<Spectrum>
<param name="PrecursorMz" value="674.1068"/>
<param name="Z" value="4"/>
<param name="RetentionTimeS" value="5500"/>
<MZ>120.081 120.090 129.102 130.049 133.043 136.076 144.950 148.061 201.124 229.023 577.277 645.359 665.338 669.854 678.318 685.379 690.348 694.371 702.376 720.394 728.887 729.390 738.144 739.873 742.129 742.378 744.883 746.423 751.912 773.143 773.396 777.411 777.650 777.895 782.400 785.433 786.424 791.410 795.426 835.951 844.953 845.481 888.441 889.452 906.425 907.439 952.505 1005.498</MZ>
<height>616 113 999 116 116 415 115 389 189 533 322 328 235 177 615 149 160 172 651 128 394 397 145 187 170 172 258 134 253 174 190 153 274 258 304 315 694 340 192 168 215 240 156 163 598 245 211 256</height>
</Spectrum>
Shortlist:
- KLTGM[Oxidation]AFRVPTANVSVVDLTC[Carbamidomethyl]RLE	90%
Formula: C116H197N33O36S2; Calculated mass: 2692.4040 Da; Share of listed intensity explained: 48%; Protein match: Glyceraldehyde-3-phosphate dehydrogenase (GAPDH, P04406); Residues: 227-250; Precursor neutral mass: 2692.398 Da
Interpreted peaks:
786.424  b15-H2O++
702.376  b13++
120.081  F immonium
678.318  y5
906.425  y7
148.061  y1
791.410  y6
645.359  b12++
577.277  y4
1005.498  y8
751.912  b14++
844.953  b16++
795.426  b15++
773.396  y6-H2O
669.854  prec-NH3++++
835.951  b16-H2O++
889.452  y7-H2O 13C
888.441  y7-H2O
133.043  C(cam) immonium
130.049  y1-H2O

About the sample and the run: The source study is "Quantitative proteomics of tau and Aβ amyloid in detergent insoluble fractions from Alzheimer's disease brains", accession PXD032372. Species of origin: Homo sapiens. Sample conditions: material: frontal cortex; clinical group: Alzheimer's disease. The peptides come from proteins digested with Lys-N. Fragment spectra were generated by HCD and measured on Orbitrap Eclipse.